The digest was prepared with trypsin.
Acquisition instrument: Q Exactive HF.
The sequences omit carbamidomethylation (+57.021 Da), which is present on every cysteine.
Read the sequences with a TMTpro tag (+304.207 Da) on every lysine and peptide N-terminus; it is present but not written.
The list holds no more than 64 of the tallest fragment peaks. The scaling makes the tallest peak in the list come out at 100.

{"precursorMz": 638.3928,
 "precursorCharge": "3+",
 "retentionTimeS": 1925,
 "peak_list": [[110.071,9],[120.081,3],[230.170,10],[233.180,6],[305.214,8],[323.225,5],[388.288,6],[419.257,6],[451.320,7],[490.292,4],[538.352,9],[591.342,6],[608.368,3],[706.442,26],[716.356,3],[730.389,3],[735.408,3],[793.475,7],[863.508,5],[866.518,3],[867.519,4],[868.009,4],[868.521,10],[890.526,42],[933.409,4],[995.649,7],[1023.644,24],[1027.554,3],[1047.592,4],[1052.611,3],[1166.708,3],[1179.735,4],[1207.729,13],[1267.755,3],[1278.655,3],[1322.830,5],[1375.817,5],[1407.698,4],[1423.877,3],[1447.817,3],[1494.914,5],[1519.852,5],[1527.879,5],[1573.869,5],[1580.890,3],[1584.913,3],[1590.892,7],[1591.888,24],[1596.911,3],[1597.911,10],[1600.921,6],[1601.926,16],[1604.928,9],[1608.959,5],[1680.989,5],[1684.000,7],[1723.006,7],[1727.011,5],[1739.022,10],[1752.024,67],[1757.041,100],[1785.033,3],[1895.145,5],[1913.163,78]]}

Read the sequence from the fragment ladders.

Precursor: m/z 638.3928; charge: 3+; neutral mass: 1912.157 Da.

Series: y; read from: C-terminus; start: water plus a proton (19.018):
y1 451.320: +432.302 = K(+304.21)
y2 538.352: +87.032 = S
y4 706.442: +168.090 = tentatively A + P, order unknown
y5 793.475: +87.033 = S
y6 890.526: +97.051 = P
y7 1322.830: +432.304 = K(+304.21)
y8 1423.877: +101.047 = T
y9 1494.914: +71.037 = A
The last y ion falls 418.25 short of MH+, which corresponds to N with the terminal +304.21

b series, N-terminal end first, starting from the mass of a proton (1.007):
b1 419.257: +418.250 = N with the terminal +304.21
b2 490.292: +71.035 = A
b3 591.342: +101.050 = T
b4 1023.644: +432.302 = K(+304.21)
b6 1207.729: +184.085 = tentatively P + S, order unknown
b8 1375.817: +168.088 = tentatively A + P, order unknown
Taking water and the last b ion from MH+ leaves 519.34 = tentatively K(+304.21) + S, order unknown

From these steps alone: NATKPS[168.088 Da]SK.

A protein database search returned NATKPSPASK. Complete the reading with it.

168.088 = PA (calculated 168.090)
Peptide mass: 1912.156 Da (calculated).

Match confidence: almost certain
Peak identities: 305.21: intact tag | 419.26: b1+ | 451.32: y1+ | 490.29: b2+ | 538.35: y2+ | 591.34: b3+ | 706.44: y4+ | 793.48: y5+ | 890.53: y6+ | 995.65: a4+ | 1023.64: b4+ | 1179.74: a6+ | 1207.73: b6+ | 1322.83: y7+ | 1375.82: b8+ | 1423.88: y8+ | 1494.91: y9+ | 1913.16: p+